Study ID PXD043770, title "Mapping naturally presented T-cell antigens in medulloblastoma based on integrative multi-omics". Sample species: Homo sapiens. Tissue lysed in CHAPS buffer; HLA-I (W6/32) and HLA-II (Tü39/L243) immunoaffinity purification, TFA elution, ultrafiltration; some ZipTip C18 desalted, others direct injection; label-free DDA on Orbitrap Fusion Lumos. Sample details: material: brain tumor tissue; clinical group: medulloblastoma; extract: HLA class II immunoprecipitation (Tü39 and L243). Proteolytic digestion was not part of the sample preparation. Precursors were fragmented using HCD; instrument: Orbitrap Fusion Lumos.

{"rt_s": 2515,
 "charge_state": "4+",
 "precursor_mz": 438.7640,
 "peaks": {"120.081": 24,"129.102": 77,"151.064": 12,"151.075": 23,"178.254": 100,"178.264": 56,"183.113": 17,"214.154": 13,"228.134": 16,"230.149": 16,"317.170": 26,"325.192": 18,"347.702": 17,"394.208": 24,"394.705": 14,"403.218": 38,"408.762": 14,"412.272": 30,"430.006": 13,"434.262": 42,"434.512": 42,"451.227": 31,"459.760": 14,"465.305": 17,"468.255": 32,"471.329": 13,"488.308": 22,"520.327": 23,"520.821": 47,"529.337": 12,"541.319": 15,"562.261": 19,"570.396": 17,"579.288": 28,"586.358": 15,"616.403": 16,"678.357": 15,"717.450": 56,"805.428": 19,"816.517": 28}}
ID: QPKGGQVQIVTKKIDL - 90%
PTMs: none
Formula: C78H138N22O23
Matched intensity: 53%
Backbone bonds with an ion: 7 of 15
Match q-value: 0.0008
Protein match: Microtubule-associated protein 2 (MAP2, P11137)
Protein positions: 1686-1701
Observed mass: 1751.027 Da
Peak assignments: 228.134 internal QV; 230.149 internal TK; 394.208 b4-NH3; 403.218 b8-H2O 2+; 408.762 y7 2+; 434.262 precursor-H2O 4+; 434.512 precursor-NH3 4+; 451.227 b5-NH3; 459.760 b9-H2O 2+; 465.305 y8 2+; 468.255 b5; 471.329 internal TKKI; 488.308 y4; 520.327 y9-H2O 2+; 520.821 y9-NH3 2+; 529.337 y9 2+; 579.288 b6-NH3; 616.403 y5; 678.357 b7-NH3; 717.450 y6; 805.428 b8-H2O; 816.517 y7